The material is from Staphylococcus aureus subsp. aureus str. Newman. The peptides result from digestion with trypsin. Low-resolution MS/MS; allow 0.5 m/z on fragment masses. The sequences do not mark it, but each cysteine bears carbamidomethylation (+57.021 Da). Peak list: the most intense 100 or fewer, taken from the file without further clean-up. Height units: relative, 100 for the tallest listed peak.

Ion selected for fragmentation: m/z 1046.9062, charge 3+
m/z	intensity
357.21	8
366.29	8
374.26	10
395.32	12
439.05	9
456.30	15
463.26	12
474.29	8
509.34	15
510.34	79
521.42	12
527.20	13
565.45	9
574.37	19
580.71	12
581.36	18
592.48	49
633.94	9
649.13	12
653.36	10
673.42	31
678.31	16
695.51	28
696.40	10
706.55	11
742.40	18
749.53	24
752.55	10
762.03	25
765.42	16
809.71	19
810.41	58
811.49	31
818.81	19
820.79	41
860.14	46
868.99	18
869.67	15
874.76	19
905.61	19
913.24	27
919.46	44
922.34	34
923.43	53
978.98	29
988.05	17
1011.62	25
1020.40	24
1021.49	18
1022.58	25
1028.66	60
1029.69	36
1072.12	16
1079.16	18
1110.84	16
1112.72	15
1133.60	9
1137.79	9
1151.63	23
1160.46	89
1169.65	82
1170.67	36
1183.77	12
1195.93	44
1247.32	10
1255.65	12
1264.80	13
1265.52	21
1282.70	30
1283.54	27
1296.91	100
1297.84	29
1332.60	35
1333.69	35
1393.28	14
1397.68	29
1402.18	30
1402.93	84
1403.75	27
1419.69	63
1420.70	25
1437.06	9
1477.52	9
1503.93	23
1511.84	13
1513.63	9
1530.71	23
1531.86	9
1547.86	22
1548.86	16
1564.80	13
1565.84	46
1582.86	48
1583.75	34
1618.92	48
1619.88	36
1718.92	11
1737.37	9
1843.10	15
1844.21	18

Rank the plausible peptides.
ALVQIHHGGAQALPELTPDGDVVAPSPISLK(+8) 0.99

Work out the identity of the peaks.
ion	m/z
b(13)+	1296.91
b(23)++	1160.46
y(14)+	1402.93
b(12)++	592.48
b(17)-H2O++	860.14
b(24)++	1195.93
y(9)+	919.46
y(8)+	820.79
y(18)++	922.34
b(13)+ iso1	1297.84
y(19)++	978.98
y(14)+ iso1	1403.75
b(15)++	762.03
y(7)+	749.53
y(15)+	1503.93
b(16)++	818.81
y(18)+ iso1	1844.21
b(17)++	868.99
b(22)++	1110.84
b(11)+	1112.72
y(18)+	1843.10
b(4)-NH3+	395.32
b(13)++	649.13
b(12)+	1183.77
y(15)++	752.55
y(5)+	565.45
y(7)-H2O++	366.29

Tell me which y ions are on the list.
y5, y7, y8, y9, y14, y15, y18 and y19.